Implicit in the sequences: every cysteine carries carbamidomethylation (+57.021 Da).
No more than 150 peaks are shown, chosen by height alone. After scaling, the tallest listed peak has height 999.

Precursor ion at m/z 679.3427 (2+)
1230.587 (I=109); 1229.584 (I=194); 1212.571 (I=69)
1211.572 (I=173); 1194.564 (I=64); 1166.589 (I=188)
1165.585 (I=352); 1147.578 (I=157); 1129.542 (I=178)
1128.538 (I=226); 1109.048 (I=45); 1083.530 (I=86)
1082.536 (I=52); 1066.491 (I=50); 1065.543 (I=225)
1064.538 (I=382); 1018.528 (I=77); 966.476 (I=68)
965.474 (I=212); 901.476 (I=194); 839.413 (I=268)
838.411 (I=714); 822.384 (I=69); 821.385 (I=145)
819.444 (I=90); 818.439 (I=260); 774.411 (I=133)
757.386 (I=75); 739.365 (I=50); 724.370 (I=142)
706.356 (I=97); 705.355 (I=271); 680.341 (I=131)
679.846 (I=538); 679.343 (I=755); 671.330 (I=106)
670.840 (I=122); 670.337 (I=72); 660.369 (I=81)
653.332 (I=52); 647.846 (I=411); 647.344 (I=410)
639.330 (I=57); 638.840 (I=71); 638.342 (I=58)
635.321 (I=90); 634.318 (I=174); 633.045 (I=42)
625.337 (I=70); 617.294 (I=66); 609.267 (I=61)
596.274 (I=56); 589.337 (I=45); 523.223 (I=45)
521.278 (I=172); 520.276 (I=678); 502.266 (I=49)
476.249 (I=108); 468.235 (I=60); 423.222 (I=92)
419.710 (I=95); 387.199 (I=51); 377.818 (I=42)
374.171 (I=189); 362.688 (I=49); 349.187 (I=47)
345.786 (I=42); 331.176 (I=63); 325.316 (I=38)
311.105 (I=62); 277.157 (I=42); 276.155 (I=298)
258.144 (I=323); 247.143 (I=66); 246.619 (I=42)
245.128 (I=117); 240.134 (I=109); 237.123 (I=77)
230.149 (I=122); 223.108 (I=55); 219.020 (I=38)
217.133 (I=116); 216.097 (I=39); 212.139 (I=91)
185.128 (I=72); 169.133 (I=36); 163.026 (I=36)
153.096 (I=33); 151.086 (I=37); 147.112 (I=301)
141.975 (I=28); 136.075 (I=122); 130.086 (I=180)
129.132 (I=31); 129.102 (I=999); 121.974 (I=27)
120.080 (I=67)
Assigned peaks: [(120.08, "Imm-F"), (129.10, "y1-H2O"), (130.09, "y1-NH3"), (136.08, "Imm-Y"), (147.11, "y1"), (185.13, "internal LA"), (212.14, "b2-H2O"), (217.13, "internal PF-CO"), (230.15, "b2"), (245.13, "internal PF"), (258.14, "y2-H2O"), (276.16, "y2"), (277.16, "y2 isotope"), (311.11, "internal YM(+15.99)"), (362.69, "b6 2+"), (374.17, "internal PFE"), (419.71, "b7 2+"), (423.22, "y3"), (468.24, "b8 2+"), (476.25, "b4-CH4SO"), (502.27, "y4-H2O"), (520.28, "y4"), (521.28, "y4 isotope"), (523.22, "b4-NH3"), (589.34, "b5-CH4SO"), (617.29, "y5-NH3"), (625.34, "a5"), (634.32, "y5"), (635.32, "y5 isotope"), (647.34, "p-CH4SO 2+"), (647.85, "p-CH4SO 2+ isotope"), (653.33, "b5"), (660.37, "b6-CH4SO"), (670.34, "p-H2O 2+"), (679.34, "p 2+"), (679.85, "p 2+ isotope"), (705.36, "y6"), (706.36, "y6 isotope"), (724.37, "b6"), (774.41, "b7-CH4SO"), (818.44, "y7"), (819.44, "y7 isotope"), (821.39, "b7-NH3"), (822.38, "b7-NH3 isotope"), (838.41, "b7"), (839.41, "b7 isotope"), (901.48, "y8-CH4SO"), (965.47, "y8"), (966.48, "y8 isotope"), (1018.53, "b9-CH4SO"), (1064.54, "y9-CH4SO"), (1065.54, "y9-CH4SO isotope"), (1082.54, "b9"), (1128.54, "y9"), (1129.54, "y9 isotope"), (1147.58, "b10-CH4SO"), (1165.59, "y10-CH4SO"), (1166.59, "y10-CH4SO isotope"), (1211.57, "b10"), (1212.57, "b10 isotope"), (1229.58, "y10"), (1230.59, "y10 isotope")]
Candidate sequences:
1) KTYM(+15.99)LANPFEK | 0.99
Molecular formula: C62H96N14O18S | Calculated monoisotopic mass: 1356.6748 Da | Precursor error: -2.9 ppm | Explained intensity: 86% | Cleavages seen: 10 of 10 | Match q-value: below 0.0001 | From protein: Phospholipid/glycerol acyltransferase (Fjoh_0833, A5FLQ1) | Protein positions: 264-274 | Protein's organism: Flavobacterium johnsoniae | Precursor neutral mass: 1356.671 Da

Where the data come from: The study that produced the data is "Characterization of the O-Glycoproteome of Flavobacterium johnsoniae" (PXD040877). Sample organism: Flavobacterium johnsoniae UW101. Sample conditions: strain: UW101; extract: SDS-PAGE gel bands, trypsin digest. Digestion: trypsin. MS/MS acquired on Orbitrap Fusion Lumos.